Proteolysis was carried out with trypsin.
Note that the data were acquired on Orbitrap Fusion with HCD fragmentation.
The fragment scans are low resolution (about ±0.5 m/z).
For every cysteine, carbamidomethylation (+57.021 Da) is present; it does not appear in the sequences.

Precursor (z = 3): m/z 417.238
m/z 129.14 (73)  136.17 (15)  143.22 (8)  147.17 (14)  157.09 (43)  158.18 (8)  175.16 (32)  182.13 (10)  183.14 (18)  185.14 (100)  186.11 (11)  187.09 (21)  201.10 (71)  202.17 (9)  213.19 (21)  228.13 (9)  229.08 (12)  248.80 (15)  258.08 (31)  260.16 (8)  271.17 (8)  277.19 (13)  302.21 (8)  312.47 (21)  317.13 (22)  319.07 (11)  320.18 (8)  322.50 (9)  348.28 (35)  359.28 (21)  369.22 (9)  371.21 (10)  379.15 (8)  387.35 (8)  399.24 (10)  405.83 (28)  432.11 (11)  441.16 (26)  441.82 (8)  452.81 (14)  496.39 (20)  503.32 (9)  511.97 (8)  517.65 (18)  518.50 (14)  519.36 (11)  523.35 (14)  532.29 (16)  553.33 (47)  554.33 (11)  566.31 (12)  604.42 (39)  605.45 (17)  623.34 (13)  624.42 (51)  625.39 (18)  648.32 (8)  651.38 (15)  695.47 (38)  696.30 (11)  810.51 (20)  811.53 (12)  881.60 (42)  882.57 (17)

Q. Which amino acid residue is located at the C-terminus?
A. R, arginine.

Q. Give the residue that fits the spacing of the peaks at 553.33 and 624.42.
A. For a gap of 71.09, the match is alanine (A), with residue mass 71.04.

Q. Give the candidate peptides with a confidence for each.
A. VIGVADAAGHAIR (prob. 99%)

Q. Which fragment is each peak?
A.
ion	m/z
a2+	185.14
y6+	624.42
y5+	553.33
y1-H2O+	157.09
y9+	881.60
y7+	695.47
y7++	348.28
y1+	175.16
y8++	405.83
y3+	359.28
b2+	213.19
y4+	496.39
y8+	810.51
y6+ iso1	625.39
y9+ iso1	882.57
y4++	248.80
y5++	277.19
y8+ iso1	811.53
y5+ iso1	554.33
y7+ iso1	696.30